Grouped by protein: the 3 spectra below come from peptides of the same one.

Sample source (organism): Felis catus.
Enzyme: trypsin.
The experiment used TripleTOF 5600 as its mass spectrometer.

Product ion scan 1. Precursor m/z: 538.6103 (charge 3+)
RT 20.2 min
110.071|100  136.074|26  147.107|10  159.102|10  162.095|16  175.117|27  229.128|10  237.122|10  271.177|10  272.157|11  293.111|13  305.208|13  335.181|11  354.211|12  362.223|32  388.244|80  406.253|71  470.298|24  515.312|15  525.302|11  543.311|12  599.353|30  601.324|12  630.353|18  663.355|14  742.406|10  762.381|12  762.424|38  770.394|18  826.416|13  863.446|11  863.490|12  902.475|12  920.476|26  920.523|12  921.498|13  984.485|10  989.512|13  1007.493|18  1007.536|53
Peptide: (itraq8)-THSGTYEVM(ox)LR - near certain, 99%
Annotation:
110.071|100[immonium H]  136.074|26[immonium Y]  147.107|10[n/a]  159.102|10[n/a]  162.095|16[n/a]  175.117|27[y1]  229.128|10[n/a]  237.122|10[n/a]  271.177|10[y2-NH3]  272.157|11[n/a]  293.111|13[n/a]  305.208|13[n/a]  335.181|11[b4-H2O^2]  354.211|12[n/a]  362.223|32[n/a]  388.244|80[n/a]  406.253|71[b1]  470.298|24[n/a]  515.312|15[n/a]  525.302|11[b2-H2O]  543.311|12[b2]  599.353|30[y5-CH4SO]  601.324|12[n/a]  630.353|18[b3]  663.355|14[y5]  742.406|10[n/a]  762.381|12[n/a]  762.424|38[n/a]  770.394|18[n/a]  826.416|13[y6]  863.446|11[n/a]  863.490|12[n/a]  902.475|12[n/a]  920.476|26[n/a]  920.523|12[n/a]  921.498|13[n/a]  984.485|10[y8]  989.512|13[n/a]  1007.493|18[n/a]  1007.536|53[n/a]

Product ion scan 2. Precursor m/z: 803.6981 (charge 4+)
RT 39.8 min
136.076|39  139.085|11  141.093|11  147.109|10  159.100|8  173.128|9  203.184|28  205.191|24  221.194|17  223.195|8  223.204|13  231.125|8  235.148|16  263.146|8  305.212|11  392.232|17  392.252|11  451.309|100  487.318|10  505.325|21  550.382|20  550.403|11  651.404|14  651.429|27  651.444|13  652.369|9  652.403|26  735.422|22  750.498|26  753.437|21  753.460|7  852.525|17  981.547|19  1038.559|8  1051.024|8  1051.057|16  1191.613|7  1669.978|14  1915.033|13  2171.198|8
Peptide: (itraq8)-SIFTVEGAEK(itraq8)EDEGVYVVTVK(itraq8) - near certain, 99%
Annotation:
136.076|39[immonium Y]  139.085|11[n/a]  141.093|11[n/a]  147.109|10[n/a]  159.100|8[n/a]  173.128|9[n/a]  203.184|28[n/a]  205.191|24[n/a]  221.194|17[n/a]  223.195|8[n/a]  223.204|13[n/a]  231.125|8[n/a]  235.148|16[n/a]  263.146|8[n/a]  305.212|11[intact tag]  392.232|17[n/a]  392.252|11[b1]  451.309|100[y1]  487.318|10[b2-H2O]  505.325|21[b2]  550.382|20[y2]  550.403|11[n/a]  651.404|14[n/a]  651.429|27[y3]  651.444|13[n/a]  652.369|9[n/a]  652.403|26[b3]  735.422|22[b4-H2O]  750.498|26[y4]  753.437|21[b4]  753.460|7[n/a]  852.525|17[b5]  981.547|19[b6]  1038.559|8[b7]  1051.024|8[n/a]  1051.057|16[b14^2]  1191.613|7[n/a]  1669.978|14[n/a]  1915.033|13[b12]  2171.198|8[n/a]

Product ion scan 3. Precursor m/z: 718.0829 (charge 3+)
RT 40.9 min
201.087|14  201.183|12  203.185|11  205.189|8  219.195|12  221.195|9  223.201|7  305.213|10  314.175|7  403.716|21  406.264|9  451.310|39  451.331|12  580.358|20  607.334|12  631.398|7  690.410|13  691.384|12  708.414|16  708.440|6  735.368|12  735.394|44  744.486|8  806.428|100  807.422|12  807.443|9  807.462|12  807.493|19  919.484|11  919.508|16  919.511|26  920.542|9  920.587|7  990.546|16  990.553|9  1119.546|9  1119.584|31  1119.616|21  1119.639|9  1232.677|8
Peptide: (itraq8)-TSGGQALAELIVQEK(itraq8) - near certain, 99%
Annotation:
201.087|14[AE internal]  201.183|12[n/a]  203.185|11[n/a]  205.189|8[n/a]  219.195|12[n/a]  221.195|9[n/a]  223.201|7[n/a]  305.213|10[intact tag]  314.175|7[n/a]  403.716|21[n/a]  406.264|9[b1]  451.310|39[y1]  451.331|12[n/a]  580.358|20[y2]  607.334|12[b4]  631.398|7[n/a]  690.410|13[y3-H2O]  691.384|12[y3-NH3]  708.414|16[y3]  708.440|6[n/a]  735.368|12[n/a]  735.394|44[b5]  744.486|8[n/a]  806.428|100[b6]  807.422|12[n/a]  807.443|9[n/a]  807.462|12[n/a]  807.493|19[y4]  919.484|11[n/a]  919.508|16[n/a]  919.511|26[b7]  920.542|9[n/a]  920.587|7[y5]  990.546|16[n/a]  990.553|9[b8]  1119.546|9[n/a]  1119.584|31[b9]  1119.616|21[n/a]  1119.639|9[n/a]  1232.677|8[b10]

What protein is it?
Myosin binding protein C3 (MYBPC3, A0ABI7YZK1).

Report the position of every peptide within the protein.
TSGGQALAELIVQEK (527-541), SIFTVEGAEKEDEGVYVVTVK (733-753), THSGTYEVMLR (1037-1047).

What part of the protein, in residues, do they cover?
The protein has 1273 residues and they cover 47 of them (4%).